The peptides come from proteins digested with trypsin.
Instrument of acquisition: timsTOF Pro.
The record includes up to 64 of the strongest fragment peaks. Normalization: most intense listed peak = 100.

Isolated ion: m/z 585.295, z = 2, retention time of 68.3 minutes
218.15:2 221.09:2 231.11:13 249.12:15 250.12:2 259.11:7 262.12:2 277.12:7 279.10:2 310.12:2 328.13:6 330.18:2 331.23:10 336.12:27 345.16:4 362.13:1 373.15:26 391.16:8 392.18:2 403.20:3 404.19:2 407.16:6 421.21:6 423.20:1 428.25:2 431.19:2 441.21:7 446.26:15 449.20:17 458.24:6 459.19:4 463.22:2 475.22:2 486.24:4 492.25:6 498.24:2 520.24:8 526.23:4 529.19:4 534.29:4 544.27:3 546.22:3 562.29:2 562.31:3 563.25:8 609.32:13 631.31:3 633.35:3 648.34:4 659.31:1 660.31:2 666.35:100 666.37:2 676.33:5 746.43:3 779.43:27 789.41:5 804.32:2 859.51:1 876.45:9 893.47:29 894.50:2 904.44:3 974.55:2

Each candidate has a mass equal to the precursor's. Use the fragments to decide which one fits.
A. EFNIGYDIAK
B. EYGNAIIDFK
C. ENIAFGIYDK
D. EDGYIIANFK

Option: A; peptide: EFNIGYDIAK.

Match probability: 0.99
Identified fragments:
m/z 218.15: y2
m/z 221.09: internal-GY
m/z 249.12: a2
m/z 259.11: b2-18
m/z 262.12: internal-FN
m/z 277.12: b2
m/z 279.10: internal-YD
m/z 331.23: y3
m/z 336.12: internal-GYD
m/z 373.15: b3-18
m/z 391.16: b3
m/z 392.18: internal-YDI
m/z 428.25: y4-18
m/z 446.26: y4
m/z 449.20: internal-IGYD
m/z 463.22: internal-YDIA
m/z 486.24: b4-18
m/z 609.32: y5
m/z 648.34: y6-18
m/z 666.35: y6
m/z 779.43: y7
m/z 876.45: y8-17
m/z 893.47: y8